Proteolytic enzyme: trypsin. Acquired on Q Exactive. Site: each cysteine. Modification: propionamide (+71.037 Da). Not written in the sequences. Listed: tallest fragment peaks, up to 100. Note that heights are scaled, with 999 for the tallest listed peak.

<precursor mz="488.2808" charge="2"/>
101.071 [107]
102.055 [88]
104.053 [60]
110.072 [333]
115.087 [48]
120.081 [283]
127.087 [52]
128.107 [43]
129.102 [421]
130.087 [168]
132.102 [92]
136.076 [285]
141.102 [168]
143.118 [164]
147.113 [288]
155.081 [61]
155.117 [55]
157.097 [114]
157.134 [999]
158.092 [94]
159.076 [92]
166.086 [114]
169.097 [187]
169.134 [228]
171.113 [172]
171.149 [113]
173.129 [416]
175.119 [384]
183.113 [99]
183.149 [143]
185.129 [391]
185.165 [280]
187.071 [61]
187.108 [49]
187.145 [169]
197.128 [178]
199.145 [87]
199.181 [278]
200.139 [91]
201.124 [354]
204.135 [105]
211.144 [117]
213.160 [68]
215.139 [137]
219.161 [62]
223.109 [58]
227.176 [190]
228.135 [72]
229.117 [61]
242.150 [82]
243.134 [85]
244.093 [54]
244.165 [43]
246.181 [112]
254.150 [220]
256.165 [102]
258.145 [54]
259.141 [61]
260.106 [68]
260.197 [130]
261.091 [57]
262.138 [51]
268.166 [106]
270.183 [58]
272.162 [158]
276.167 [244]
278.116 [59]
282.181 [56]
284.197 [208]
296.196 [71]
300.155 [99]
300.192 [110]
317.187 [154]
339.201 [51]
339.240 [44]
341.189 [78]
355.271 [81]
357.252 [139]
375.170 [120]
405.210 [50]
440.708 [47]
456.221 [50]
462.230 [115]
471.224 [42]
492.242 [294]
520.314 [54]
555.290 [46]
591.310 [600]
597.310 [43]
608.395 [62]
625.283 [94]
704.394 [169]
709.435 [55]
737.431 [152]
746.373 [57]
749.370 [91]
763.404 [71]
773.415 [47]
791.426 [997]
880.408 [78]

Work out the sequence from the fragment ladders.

The precursor is at m/z 488.2808, its charge is 2+, and its neutral mass is 974.547 Da.

y-ion ladder, read starting at the C-terminus, from H2O plus a proton (19.018):
y1 175.119: +156.101 = R
y2 276.167: +101.048 = T
y3 405.210: +129.043 = E
y4 492.242: +87.032 = S
y5 591.310: +99.068 = V
y6 704.394: +113.084 = L/I
y7 791.426: +87.032 = S
Subtract the last y ion from the whole peptide (MH+): 184.13 = a mass that would fit A + L/I

The b series goes from the N-terminus, and its starting value is a proton (1.007):
b2 185.129: +184.122 = a mass that would fit A + L/I
b3 272.162: +87.033 = S

That gives (184.122 Da)SLVSETR; these steps do not settle the rest. L is written for L/I.

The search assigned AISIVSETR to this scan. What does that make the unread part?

184.122 = AI (calculated 184.121)
The peptide's calculated mass is 974.540 Da.

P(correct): 0.90
Peak assignments:
  175.12 y1
  276.17 y2
  405.21 y3
  492.24 y4
  591.31 y5
  704.39 y6
  791.43 y7
  185.13 b2
  272.16 b3
  158.09 y1-NH3
  259.14 y2-NH3
  773.42 y7-H2O
  254.15 b3-H2O
  157.13 a2
  244.17 a3
  282.18 int. SIV-H2O
  300.19 int. SIV
  102.06 immonium E
Probable co-eluting peptide: APVVTIMGHVDHGK, 3+, precursor 487.60. Ions: y1 147.11, b2 169.10, y2 204.14, b3 268.17, y4 456.22, y5 555.29, y7 749.37, y8 880.41